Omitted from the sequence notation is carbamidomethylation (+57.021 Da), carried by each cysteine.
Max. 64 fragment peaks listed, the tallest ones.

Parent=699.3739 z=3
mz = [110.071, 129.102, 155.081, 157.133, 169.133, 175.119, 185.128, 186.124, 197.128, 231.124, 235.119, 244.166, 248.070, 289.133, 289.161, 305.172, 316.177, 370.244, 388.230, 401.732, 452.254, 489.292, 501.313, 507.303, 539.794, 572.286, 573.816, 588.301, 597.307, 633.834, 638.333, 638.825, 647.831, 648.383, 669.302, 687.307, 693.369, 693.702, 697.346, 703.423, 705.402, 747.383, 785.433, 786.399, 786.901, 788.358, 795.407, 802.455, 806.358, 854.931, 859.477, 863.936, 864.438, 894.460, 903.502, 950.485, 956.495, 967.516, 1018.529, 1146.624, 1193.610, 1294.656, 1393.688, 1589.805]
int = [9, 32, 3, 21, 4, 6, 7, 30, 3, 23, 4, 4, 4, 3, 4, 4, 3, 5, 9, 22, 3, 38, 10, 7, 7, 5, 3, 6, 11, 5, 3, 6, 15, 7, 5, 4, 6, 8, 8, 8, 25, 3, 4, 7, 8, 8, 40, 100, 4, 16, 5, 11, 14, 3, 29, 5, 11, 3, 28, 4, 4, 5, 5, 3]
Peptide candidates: {"ALGKHPVSCKDTPGFIVNR": 0.99}
Intensity explained: 83%; Bonds covered: 14 of 18; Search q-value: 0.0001; Protein match: Hydroxyacyl-coenzyme A dehydrogenase, mitochondrial (HADH, Q16836); Precursor neutral mass: 2095.100 Da; Order not fixed by the main ion series: A1-L2, G3-K4, P6-V7, S8-C9
Matched peaks: 802.455 (y7), 795.407 (y14++), 489.292 (b5-H2O), 186.124 (internal GK), 903.502 (y8), 1018.529 (y9), 705.402 (y6), 401.732 (y7++), 157.133 (a2), 647.831 (b12++), 864.438 (y15++ iso1), 956.495 (y17++), 863.936 (y15++), 597.307 (b11++), 501.313 (y4), 110.071 (H immonium), 388.230 (y3), 693.702 (precursor-NH3+++), 786.901 (y14-NH3++), 703.423 (b7), 697.346 (y12++), 648.383 (y5), 507.303 (b5), 539.794 (b10++), 185.128 (b2), 786.399 (y14-H2O++), 588.301 (b11-H2O++), 638.825 (b12-H2O++), 175.119 (y1), 693.369 (precursor-H2O+++), 1393.688 (y12), 1294.656 (b12), 950.485 (b9), 572.286 (internal PVSCK), 370.244 (b4), 687.307 (internal PVSCKD), 235.119 (internal HP), 289.161 (y2), 248.070 (internal SC), 785.433 (y7-NH3), 1193.610 (b11), 1146.624 (y10), 169.133 (internal PV-CO), 155.081 (internal PG), 289.133 (internal CK), 1589.805 (y14), 573.816 (y10++), 452.254 (y8++), 197.128 (internal PV)

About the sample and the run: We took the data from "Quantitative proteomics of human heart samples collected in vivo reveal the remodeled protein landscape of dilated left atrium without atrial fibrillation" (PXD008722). Species sampled: Homo sapiens. Sample conditions: material: right atrium biopsy; clinical group: mitral valve regurgitation; fraction: 4. Enzymatic digestion was performed using trypsin. Fragmentation by HCD; spectra measured on Q Exactive.